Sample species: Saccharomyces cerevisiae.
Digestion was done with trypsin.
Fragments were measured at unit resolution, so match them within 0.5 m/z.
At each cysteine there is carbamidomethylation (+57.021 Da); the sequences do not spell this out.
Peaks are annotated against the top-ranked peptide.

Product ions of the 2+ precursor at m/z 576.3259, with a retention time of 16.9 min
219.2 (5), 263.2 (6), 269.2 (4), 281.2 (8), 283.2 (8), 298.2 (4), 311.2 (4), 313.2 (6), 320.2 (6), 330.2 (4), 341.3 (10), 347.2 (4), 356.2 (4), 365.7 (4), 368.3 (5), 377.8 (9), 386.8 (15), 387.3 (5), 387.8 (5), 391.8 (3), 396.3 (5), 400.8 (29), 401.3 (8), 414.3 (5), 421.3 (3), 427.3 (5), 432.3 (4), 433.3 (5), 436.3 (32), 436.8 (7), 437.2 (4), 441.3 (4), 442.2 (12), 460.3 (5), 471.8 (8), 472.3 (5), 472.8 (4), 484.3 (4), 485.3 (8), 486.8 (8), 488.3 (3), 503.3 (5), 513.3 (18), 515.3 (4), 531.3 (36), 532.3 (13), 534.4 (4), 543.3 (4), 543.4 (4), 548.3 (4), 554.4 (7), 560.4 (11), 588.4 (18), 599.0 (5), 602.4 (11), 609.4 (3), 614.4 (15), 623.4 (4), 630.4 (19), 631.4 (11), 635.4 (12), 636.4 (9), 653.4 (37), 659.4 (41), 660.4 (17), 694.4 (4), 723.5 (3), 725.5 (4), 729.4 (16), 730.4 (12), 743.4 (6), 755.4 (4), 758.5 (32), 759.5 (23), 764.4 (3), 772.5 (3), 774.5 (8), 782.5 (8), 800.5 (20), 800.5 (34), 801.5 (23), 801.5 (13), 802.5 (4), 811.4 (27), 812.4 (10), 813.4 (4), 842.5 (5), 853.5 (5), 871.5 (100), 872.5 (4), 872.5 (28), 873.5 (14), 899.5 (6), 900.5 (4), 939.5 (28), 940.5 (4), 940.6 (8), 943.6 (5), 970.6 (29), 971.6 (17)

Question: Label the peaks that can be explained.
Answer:
281.2	y2 +VY
811.4	y8
939.5	y9 +K
341.3	b3 +VLK
653.4	b7
800.5	b8 +F
400.8	b8++
871.5	b9 +A
436.3	b9++
970.6	b10 +V
263.2	y2-H2O
421.3	b4-NH3
534.4	b6-H2O
635.4	b7-H2O
782.5	b8-H2O
853.5	b9-H2O
812.4	y8 M+1
872.5	b9 M+1
940.5	y9 M+1
971.6	b10 M+1

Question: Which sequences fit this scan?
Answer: VLKPGGTFAVY (confident)

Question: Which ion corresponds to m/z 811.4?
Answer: The ion y8 accounts for m/z 811.4: the last 8 residues (PGGTFAVY), charge 1+.

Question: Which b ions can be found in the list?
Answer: b3, b7, b8, b9 and b10.

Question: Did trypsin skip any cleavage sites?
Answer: No missed sites.

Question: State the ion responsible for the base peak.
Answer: The peak at m/z 871.5 comes from b9, that is, the first 9 residues (VLKPGGTFA), charge 1+.